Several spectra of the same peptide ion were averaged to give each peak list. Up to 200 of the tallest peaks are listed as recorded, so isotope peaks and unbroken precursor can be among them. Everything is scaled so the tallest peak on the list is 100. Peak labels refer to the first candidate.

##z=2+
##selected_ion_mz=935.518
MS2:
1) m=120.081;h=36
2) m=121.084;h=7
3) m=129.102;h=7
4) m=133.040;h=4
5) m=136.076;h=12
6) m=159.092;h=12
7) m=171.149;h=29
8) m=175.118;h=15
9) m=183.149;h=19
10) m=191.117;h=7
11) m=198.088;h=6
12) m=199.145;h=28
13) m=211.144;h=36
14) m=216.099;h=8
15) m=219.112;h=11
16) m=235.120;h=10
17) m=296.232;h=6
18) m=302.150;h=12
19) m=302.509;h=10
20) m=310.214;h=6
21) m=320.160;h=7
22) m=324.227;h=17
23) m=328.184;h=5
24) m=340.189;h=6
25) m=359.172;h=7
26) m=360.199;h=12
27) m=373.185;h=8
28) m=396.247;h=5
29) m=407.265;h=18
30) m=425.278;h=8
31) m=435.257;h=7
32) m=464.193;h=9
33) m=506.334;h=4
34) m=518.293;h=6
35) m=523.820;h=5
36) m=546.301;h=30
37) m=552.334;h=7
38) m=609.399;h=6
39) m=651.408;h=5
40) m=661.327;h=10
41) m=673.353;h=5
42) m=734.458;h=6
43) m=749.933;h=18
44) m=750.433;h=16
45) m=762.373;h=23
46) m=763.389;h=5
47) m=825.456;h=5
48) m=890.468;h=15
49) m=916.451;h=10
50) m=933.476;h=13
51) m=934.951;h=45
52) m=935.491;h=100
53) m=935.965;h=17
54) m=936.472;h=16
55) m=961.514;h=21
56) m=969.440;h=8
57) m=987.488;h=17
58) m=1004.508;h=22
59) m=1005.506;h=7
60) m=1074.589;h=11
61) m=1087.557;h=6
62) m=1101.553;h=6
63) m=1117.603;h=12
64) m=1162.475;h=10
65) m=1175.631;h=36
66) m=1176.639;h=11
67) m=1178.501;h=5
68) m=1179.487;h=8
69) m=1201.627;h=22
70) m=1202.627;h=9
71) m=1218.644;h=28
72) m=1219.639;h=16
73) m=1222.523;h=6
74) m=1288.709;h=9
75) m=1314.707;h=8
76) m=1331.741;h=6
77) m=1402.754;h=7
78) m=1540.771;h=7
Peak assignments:
| m/z | ion |
|---|---|
| 171.15 | a2 |
| 175.12 | y1 |
| 199.15 | b2 |
| 324.23 | int. PLI |
| 360.20 | y3 |
| 425.28 | int. PLIT |
| 546.30 | y5 |
| 609.40 | int. PLITLA |
| 661.33 | y6 |
| 749.93 | y14(2+) |
| 750.43 | y14(2+) iso1 |
| 762.37 | y7 |
| 763.39 | y7 iso1 |
| 890.47 | y8 |
| 961.51 | y9 |
| 1074.59 | y10 |
| 1175.63 | y11 |
| 1176.64 | y11 iso1 |
| 1288.71 | y12 |
Interpretation: VVE(co2)PLITLAKTDSVANR (99%)
Mods: carboxylation on E3; Formula: C81H140N22O28; Calculated monoisotopic mass: 1869.0207 Da; Share of listed intensity explained: 30%; Protein: Large ribosomal subunit protein bL17 (rplQ, P0AG44); Residues: 47-63

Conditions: Sample from Escherichia coli. Dissociation method: HCD.